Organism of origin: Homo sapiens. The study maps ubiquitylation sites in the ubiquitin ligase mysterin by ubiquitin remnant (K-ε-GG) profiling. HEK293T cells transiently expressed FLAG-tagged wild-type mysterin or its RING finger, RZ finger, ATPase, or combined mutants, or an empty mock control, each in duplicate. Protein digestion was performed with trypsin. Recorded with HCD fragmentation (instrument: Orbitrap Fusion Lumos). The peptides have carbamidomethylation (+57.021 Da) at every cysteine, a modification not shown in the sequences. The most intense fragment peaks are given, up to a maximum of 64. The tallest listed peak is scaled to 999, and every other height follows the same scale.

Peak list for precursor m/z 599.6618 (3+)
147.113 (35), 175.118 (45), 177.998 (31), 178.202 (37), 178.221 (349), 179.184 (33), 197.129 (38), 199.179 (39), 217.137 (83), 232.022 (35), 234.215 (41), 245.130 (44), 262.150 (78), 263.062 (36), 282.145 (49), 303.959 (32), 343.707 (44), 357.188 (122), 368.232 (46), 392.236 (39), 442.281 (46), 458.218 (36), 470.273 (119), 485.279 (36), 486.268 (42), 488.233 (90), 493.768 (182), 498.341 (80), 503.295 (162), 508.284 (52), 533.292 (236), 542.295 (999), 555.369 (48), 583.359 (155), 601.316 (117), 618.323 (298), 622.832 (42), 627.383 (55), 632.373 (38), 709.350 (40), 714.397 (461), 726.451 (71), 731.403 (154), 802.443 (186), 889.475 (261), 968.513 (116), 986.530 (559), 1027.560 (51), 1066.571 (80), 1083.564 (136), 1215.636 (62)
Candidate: GGK[GG]IIMPPSALDQLSR - 99%
PTMs: a diglycine remnant of ubiquitin on K3 | Elemental formula: C77H133N23O24S | Error: +1.2 ppm | Share of listed intensity explained: 72% | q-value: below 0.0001 | Source protein: Ubiquitin recognition factor in ER-associated degradation protein 1 (UFD1, Q92890) | Protein positions: 43-58 | Order not fixed by the main ion series: G1-K3, Q13-L14
Fragment assignments: y1 175.118, y2 262.150, y4 503.295, y5 618.323, y6 731.403, y7 802.443, y8 889.475, y9 986.530, y9(2+) 493.768, y10(2+) 542.295, b3 357.188, b4 470.273, b5 583.359, b6 714.397, b10 1066.571, y4-H2O 485.279, y4-NH3 486.268, y9-H2O 968.513, y10-H2O(2+) 533.292, a4 442.281, int(IM-CO) 217.137, int(IM) 245.130, int(PPS) 282.145